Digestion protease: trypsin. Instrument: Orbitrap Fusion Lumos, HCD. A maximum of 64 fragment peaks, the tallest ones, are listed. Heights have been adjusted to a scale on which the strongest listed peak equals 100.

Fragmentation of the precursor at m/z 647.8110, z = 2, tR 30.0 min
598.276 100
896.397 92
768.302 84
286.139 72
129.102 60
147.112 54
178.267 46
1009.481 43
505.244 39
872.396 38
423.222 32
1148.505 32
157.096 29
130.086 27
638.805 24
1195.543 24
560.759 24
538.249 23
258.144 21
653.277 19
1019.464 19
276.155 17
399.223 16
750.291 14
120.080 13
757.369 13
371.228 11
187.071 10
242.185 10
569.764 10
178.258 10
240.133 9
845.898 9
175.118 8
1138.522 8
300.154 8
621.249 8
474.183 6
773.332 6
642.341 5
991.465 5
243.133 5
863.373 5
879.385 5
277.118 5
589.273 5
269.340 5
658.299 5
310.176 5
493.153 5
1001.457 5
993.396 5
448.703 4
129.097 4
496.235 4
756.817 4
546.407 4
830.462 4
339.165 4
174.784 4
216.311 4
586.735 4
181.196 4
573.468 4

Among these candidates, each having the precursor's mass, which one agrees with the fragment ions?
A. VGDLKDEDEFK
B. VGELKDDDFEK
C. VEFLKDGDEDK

B, that is, VGELKDDDFEK.

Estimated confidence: 0.99
Peaks accounted for: {"imm(F)": 120.08, "a2": 129.10, "y1-NH3": 130.09, "y1": 147.11, "b2": 157.10, "internal-GE": 187.07, "internal-LK": 242.19, "internal-EL": 243.13, "a3": 258.14, "y2": 276.16, "internal-FE": 277.12, "b3": 286.14, "internal-GEL": 300.15, "a4": 371.23, "b4": 399.22, "y3": 423.22, "y7 2+": 448.70, "internal-KDDD": 474.18, "internal-DDDF": 493.15, "y8-H2O 2+": 496.24, "y8 2+": 505.24, "y4": 538.25, "y9-H2O 2+": 560.76, "y9 2+": 569.76, "y10-H2O 2+": 589.27, "y10 2+": 598.28, "precursor-H2O 2+": 638.81, "b6": 642.34, "y5": 653.28, "y6-H2O": 750.29, "b7": 757.37, "y6": 768.30, "b8": 872.40, "y7": 896.40, "y8-H2O": 991.47, "b9-H2O": 1001.46, "y8": 1009.48, "b9": 1019.46, "y9": 1138.52, "b10": 1148.51, "y10": 1195.54}